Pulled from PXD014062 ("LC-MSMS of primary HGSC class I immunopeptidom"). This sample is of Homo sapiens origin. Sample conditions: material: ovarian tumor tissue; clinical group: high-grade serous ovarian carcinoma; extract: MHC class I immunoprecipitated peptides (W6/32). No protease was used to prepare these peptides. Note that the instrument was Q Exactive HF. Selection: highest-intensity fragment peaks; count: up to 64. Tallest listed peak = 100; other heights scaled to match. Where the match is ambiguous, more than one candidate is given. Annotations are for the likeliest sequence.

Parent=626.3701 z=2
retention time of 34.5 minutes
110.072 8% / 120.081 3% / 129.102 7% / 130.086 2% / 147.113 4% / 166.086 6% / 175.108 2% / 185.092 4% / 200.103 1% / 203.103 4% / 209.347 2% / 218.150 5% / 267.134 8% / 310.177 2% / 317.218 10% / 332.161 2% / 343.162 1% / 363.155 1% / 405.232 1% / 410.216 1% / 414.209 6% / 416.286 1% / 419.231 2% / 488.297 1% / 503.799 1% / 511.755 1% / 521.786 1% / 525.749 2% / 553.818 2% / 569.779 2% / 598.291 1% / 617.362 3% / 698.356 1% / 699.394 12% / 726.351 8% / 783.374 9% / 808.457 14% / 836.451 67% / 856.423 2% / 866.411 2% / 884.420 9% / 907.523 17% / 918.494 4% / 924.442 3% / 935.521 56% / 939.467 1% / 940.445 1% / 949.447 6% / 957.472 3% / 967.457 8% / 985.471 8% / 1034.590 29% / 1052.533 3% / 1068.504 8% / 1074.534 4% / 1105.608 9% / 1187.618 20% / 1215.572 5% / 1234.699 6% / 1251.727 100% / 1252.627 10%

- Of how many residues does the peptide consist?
  Number of residues: 11.

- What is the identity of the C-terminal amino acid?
  Lysine, K.

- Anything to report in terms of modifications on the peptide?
  None to report.

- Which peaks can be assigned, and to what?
  precursor 1251.73; b7 836.45; b8 935.52; b9 1034.59; a8 907.52; a7 808.46; b6 699.39; y3 317.22; immonium H 110.07; y1-H2O 129.10; y2 218.15; y1 147.11; b8-NH3 918.49; immonium F 120.08; precursor-H2O²⁺ 617.36; y1-NH3 130.09; y4 416.29; b7-NH3²⁺ 410.22; b4 488.30

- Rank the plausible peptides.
  RIFAPNHVVAK
Estimated probability: 0.99
Probable second peptide in the scan: RQEPSQGTTTF (2+), giving y1 166.09; y2 267.13; b3 414.21; b5 598.29; b6 726.35; b7 783.37; b8 884.42; b9 985.47